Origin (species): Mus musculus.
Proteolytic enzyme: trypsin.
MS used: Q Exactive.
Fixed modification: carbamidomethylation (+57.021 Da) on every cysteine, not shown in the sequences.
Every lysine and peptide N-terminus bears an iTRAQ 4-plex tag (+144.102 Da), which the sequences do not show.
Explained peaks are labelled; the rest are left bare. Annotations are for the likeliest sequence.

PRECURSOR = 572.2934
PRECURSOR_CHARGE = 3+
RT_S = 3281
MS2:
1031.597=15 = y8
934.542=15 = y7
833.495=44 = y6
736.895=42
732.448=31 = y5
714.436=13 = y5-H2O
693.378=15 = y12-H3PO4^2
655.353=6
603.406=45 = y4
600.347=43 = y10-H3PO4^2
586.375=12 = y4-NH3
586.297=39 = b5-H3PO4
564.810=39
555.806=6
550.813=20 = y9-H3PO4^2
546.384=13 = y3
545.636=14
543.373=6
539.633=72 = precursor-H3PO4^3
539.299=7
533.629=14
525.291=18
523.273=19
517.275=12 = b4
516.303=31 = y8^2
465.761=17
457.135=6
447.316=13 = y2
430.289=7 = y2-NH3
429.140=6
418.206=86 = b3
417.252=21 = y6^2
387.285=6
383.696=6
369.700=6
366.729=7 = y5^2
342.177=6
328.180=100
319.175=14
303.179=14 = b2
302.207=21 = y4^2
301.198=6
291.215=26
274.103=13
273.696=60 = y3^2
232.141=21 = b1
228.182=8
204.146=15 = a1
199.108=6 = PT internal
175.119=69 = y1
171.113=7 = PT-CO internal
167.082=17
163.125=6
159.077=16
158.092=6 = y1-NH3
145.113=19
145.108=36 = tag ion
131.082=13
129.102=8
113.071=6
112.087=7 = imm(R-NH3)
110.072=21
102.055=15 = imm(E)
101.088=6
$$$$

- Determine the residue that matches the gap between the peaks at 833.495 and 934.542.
  Observed difference: 101.047. Matching residue: threonine (T). Residue mass: 101.048.

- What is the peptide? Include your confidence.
  SADVS(ph)PTTEGVKR
Match confidence: 0.99

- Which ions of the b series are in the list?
  b1, b2, b3 and b4.

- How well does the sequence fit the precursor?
  Calculated m/z 572.2920 implies an error of +2.4 ppm.

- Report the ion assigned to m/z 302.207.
  m/z 302.207 is y4^2: the last 4 residues (GVKR), charge 2+.